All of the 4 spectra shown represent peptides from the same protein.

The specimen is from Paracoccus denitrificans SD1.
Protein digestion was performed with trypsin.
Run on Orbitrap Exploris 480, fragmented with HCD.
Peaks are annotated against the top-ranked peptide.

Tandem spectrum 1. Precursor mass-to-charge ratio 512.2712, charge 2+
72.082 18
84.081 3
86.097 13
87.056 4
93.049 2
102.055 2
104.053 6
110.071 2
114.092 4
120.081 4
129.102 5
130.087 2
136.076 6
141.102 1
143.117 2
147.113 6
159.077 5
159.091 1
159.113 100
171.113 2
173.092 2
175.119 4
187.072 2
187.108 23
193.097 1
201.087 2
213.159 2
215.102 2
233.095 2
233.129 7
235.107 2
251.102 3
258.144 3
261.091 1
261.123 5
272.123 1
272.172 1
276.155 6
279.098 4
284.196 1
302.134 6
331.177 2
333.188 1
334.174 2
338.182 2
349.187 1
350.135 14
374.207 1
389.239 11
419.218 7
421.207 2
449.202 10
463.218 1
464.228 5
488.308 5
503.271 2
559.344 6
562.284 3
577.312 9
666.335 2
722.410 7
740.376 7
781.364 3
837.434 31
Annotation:
| m/z | ion |
|---|---|
| 147.11 | y1 +K |
| 276.16 | y2 +E |
| 389.24 | y3 +L |
| 488.31 | y4 +V |
| 559.34 | y5 +A |
| 722.41 | y6 +Y |
| 837.43 | y7 +D |
| 419.22 | y7 2+ |
| 187.11 | b2 +SV |
| 302.13 | b3 +D |
| 129.10 | y1-H2O |
| 130.09 | y1-NH3 |
| 258.14 | y2-H2O |
| 159.11 | a2 |
| 143.12 | internal AV-CO |
| 171.11 | internal AV |
| 213.16 | internal VL |
| 215.10 | internal VD |
| 235.11 | internal YA |
| 251.10 | internal DY-CO |
| 279.10 | internal DY |
| 284.20 | internal AVL |
| 334.17 | internal YAV |
| 350.14 | internal DYA |
| 449.20 | internal VDYA |
| 72.08 | Imm-V |
| 84.08 | Imm-K-NH3 |
| 86.10 | Imm-L/I |
| 102.06 | Imm-E |
| 136.08 | Imm-Y |
Likeliest peptide: SVDYAVLEK, probability 99%
Probably co-isolated: DAPYLMSAR [z=2] - y1 175.12, b2 187.07, y3 333.19, y4 464.23, y5 577.31, y6 740.38

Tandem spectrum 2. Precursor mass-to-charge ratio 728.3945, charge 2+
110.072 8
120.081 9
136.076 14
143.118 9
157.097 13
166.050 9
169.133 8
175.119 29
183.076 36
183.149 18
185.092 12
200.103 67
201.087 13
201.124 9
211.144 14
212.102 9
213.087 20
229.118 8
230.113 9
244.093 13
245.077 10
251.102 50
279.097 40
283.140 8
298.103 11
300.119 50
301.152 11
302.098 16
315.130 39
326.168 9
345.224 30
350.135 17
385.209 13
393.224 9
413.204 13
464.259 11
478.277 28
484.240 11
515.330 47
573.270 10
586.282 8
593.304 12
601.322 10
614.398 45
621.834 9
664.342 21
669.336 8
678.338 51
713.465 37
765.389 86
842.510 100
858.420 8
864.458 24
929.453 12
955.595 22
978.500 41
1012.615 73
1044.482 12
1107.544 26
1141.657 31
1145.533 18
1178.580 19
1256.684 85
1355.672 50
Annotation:
| m/z | ion |
|---|---|
| 175.12 | y1 +R |
| 345.22 | y3 +GL |
| 515.33 | y5 +GI |
| 614.40 | y6 +V |
| 713.47 | y7 +V |
| 842.51 | y8 +E |
| 955.60 | y9 +I |
| 1012.62 | y10 +G |
| 1141.66 | y11 +E |
| 1256.68 | y12 +D |
| 200.10 | b2 +AQ |
| 315.13 | b3 +D |
| 183.08 | b2-NH3 |
| 298.10 | b3-NH3 |
| 157.10 | internal VG |
| 201.12 | internal EV-CO |
| 229.12 | internal EV |
| 244.09 | internal QD |
| 245.08 | internal DE |
| 302.10 | internal DEG |
| 385.21 | internal EVVG |
Likeliest peptide: AQDEGIEVVGIGLR, probability 99%
Probably co-isolated: SPDLAQTIPLTDAEQHAAFR [z=3] - b2 185.09, b3 300.12, y3 393.22, b4 413.20, y4 464.26, b5 484.24, y5 601.32, y7 858.42, y8 929.45, y9 1044.48, y10 1145.53, y12 1355.67

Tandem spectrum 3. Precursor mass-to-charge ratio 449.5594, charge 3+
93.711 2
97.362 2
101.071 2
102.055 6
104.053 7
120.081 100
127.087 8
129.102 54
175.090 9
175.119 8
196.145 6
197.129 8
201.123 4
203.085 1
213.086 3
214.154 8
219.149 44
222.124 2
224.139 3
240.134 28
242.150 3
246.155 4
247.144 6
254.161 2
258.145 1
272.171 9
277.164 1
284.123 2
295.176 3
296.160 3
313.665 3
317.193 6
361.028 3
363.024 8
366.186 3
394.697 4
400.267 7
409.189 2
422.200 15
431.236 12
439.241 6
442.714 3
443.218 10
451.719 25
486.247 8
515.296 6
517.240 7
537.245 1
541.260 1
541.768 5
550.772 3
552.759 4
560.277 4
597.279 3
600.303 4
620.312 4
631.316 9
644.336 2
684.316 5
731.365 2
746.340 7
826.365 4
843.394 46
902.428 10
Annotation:
| m/z | ion |
|---|---|
| 175.12 | y1 +R |
| 246.16 | y2 +A |
| 317.19 | y3 +A |
| 431.24 | y4 +N |
| 560.28 | y5 +E |
| 631.32 | y6 +A |
| 746.34 | y7 +D |
| 843.39 | y8 +P |
| 422.20 | y8 2+ |
| 486.25 | y9 2+ +K |
| 550.77 | y10 2+ +E |
| 600.30 | y11 2+ +V |
| 247.14 | b2 +FV |
| 826.37 | y8-NH3 |
| 541.77 | y10-H2O 2+ |
| 219.15 | a2 |
| 213.09 | internal PD |
| 240.13 | internal EK-H2O |
| 258.15 | internal EK |
| 284.12 | internal PDA |
| 102.06 | Imm-E |
| 120.08 | Imm-F |
Likeliest peptide: FVEKPDAENAAR, probability 99%
Probably co-isolated: QLAMGGGSEDKPR [z=3] - b2 242.15, y2 272.17, y3 400.27, y4 515.30, y5 644.34, y6 731.37, y9 902.43

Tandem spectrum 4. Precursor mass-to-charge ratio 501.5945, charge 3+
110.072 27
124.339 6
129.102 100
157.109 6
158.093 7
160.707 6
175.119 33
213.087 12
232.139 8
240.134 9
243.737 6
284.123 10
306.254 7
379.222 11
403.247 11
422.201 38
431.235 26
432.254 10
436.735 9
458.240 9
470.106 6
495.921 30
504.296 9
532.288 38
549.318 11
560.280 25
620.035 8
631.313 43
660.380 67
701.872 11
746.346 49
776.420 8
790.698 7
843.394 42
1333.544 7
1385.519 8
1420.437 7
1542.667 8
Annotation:
| m/z | ion |
|---|---|
| 175.12 | y1 +R |
| 431.24 | y4 +NAA |
| 560.28 | y5 +E |
| 631.31 | y6 +A |
| 746.35 | y7 +D |
| 843.39 | y8 +P |
| 422.20 | y8 2+ |
| 403.25 | b3 +RFV |
| 532.29 | b4 +E |
| 660.38 | b5 +K |
| 379.22 | b6 2+ +P |
| 436.74 | b7 2+ +D |
| 157.11 | y1-H2O |
| 158.09 | y1-NH3 |
| 504.30 | a4 |
| 495.92 | p-NH3 3+ |
| 213.09 | internal PD |
| 284.12 | internal PDA |
Likeliest peptide: RFVEKPDAENAAR, probability 99%

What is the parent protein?
mannose-1-phosphate guanylyltransferase (Pden_4038, A1B9B0).

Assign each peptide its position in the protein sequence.
RFVEKPDAENAAR (172-184), FVEKPDAENAAR (173-184), SVDYAVLEK (248-256), AQDEGIEVVGIGLR (310-323).

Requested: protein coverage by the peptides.
Coverage by residue: 36 of 475 (8%).